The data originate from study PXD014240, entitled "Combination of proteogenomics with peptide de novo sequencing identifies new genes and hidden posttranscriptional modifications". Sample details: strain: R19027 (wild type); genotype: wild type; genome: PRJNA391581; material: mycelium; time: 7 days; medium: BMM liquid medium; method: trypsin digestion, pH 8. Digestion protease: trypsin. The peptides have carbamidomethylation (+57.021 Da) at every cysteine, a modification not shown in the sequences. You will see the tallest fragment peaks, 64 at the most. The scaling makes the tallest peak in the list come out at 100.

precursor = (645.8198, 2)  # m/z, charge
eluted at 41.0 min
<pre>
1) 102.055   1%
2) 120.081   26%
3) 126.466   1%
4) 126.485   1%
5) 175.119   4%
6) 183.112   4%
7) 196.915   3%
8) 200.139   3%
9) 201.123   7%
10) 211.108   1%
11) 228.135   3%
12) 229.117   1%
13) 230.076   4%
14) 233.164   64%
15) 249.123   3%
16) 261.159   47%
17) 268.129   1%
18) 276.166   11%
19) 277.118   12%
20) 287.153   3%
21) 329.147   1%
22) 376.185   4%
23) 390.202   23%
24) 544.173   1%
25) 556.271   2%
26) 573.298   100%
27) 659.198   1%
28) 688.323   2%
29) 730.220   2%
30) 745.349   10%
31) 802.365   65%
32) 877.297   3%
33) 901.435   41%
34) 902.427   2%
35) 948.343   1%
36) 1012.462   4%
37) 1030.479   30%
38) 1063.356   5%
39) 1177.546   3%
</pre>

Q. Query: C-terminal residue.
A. Residue: arginine (R).

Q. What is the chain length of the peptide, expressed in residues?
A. Residues: 12.

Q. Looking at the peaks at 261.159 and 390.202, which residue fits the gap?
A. The gap amounts to 129.043; the matching residue is glutamate (E) at residue mass 129.043.

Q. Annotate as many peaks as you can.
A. y1+ +R = 175.119; y2+ +T = 276.166; y5+ +PAE = 573.298; y6+ +D = 688.323; y7+ +G = 745.349; y8+ +G = 802.365; y9+ +V = 901.435; y10+ +E = 1030.479; y11+ +F = 1177.546; b2+ +LF = 261.159; b3+ +E = 390.202; y5-NH3+ = 556.271; y10-H2O+ = 1012.462; a2+ = 233.164; internal EV-CO = 201.123; internal EV-H2O = 211.108; internal EV = 229.117; internal GGD = 230.076; internal FE-CO = 249.123; internal FE = 277.118; internal VGGD = 329.147; internal FEV = 376.185; imm. E = 102.055; imm. F = 120.081

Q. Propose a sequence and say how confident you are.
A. LFEVGGDPAETR [99%]

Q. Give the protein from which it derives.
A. Serine/threonine-protein phosphatase (SMACR_02648, A0A8S9A841), residues 139 to 150 (not unique: other genes encoding it, 1).

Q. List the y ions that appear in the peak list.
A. y1, y2, y5, y6, y7, y8, y9, y10 and y11.

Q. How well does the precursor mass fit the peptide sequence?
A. The mass error is -0.1 ppm, as the calculated m/z is 645.8199.

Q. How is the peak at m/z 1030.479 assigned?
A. The identity of the m/z 1030.479 peak is y10+: the last 10 residues (EVGGDPAETR), charge 1+.